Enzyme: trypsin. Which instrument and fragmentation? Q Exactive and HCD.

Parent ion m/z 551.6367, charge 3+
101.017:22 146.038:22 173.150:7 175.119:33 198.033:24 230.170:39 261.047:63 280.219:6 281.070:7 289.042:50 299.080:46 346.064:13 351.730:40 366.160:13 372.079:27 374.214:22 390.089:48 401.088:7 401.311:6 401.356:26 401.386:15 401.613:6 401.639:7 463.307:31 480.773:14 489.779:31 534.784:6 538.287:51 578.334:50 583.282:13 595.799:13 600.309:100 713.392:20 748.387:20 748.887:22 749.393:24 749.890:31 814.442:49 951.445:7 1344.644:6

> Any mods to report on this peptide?
Affirmative: a TMT 6/10/11-plex tag on the N-terminus, a TMT 6/10/11-plex tag on K1, deamidation on N5 and a TMT 6/10/11-plex tag on K8.

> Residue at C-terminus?
Lysine [K].

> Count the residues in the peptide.
8 residues long.

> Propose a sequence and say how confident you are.
(+229.16)-K(+229.16)DEEN(+0.98)DSK(+229.16) (prob. 0.95)

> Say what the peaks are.
463.31 -> y2 +SK(+229.16); 578.33 -> y3 +D; 951.45 -> y6 +EEN(+0.98); 351.73 -> b2++ +(+229.16)-K(+229.16)D; 480.77 -> b4++ +EE; 538.29 -> b5++ +N(+0.98); 595.80 -> b6++ +D; 230.17 -> whole tag

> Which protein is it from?
Cytoplasmic dynein 1 intermediate chain 2 (Dync1i2, Q62871), residues 195 to 202.

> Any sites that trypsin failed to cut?
Yes, 1; the enzyme did not cut after K1.

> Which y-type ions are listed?
y2, y3 and y6.